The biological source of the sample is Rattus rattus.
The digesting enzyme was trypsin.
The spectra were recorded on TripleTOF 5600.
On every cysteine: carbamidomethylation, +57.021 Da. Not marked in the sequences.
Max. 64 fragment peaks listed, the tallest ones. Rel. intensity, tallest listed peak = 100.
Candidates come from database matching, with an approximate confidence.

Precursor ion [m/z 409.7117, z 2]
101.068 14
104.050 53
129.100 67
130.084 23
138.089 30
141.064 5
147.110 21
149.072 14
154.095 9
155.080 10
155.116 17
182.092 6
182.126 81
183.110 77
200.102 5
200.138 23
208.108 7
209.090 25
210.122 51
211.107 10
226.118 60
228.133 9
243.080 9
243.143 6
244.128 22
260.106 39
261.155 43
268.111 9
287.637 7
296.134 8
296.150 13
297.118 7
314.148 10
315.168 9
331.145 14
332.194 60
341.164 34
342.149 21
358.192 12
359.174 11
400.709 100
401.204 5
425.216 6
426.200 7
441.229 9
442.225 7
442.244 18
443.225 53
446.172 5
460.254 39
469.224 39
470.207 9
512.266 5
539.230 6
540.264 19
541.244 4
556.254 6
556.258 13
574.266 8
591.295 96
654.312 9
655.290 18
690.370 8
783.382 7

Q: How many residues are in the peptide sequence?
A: Number of residues: 7.

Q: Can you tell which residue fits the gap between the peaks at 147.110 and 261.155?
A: A residue mass of 114.043, that of asparagine (N), matches the observed gap of 114.045.

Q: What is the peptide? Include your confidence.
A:
- QVMQANK, 0.99

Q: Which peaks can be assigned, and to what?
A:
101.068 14 none
104.050 53 immonium M
129.100 67 none
130.084 23 y1-NH3
138.089 30 none
141.064 5 none
147.110 21 y1
149.072 14 none
154.095 9 none
155.080 10 none
155.116 17 none
182.092 6 none
182.126 81 none
183.110 77 none
200.102 5 int(QA)
200.138 23 a2
208.108 7 none
209.090 25 none
210.122 51 b2-H2O
211.107 10 b2-NH3
226.118 60 none
228.133 9 b2
243.080 9 none
243.143 6 y2-H2O
244.128 22 y2-NH3
260.106 39 int(MQ)
261.155 43 y2
268.111 9 none
287.637 7 y5-NH3^2
296.134 8 none
296.150 13 y5^2
297.118 7 none
314.148 10 int(QAN)
315.168 9 y3-NH3
331.145 14 int(MQA)
332.194 60 y3
341.164 34 b3-H2O
342.149 21 b3-NH3
358.192 12 none
359.174 11 b3
400.709 100 p-H2O^2
401.204 5 p-NH3^2
425.216 6 none
426.200 7 none
441.229 9 none
442.225 7 none
442.244 18 y4-H2O
443.225 53 y4-NH3
446.172 5 none
460.254 39 y4
469.224 39 b4-H2O
470.207 9 b4-NH3
512.266 5 none
539.230 6 none
540.264 19 b5-H2O
541.244 4 b5-NH3
556.254 6 none
556.258 13 none
574.266 8 y5-NH3
591.295 96 y5
654.312 9 b6-H2O
655.290 18 b6-NH3
690.370 8 y6
783.382 7 none

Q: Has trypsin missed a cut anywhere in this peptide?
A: No site was missed.

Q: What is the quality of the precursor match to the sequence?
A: Theory gives m/z 409.7131; the error is then -3.4 ppm.

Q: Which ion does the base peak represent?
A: Ion: p-H2O^2. m/z: 400.709. Corresponds to the whole peptide after loss of water.

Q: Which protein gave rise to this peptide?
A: Low-density lipoprotein receptor-related protein 2 (Lrp2, P98158, Rattus norvegicus), residues 1665 to 1671 (not unique: other genes encoding it, 1).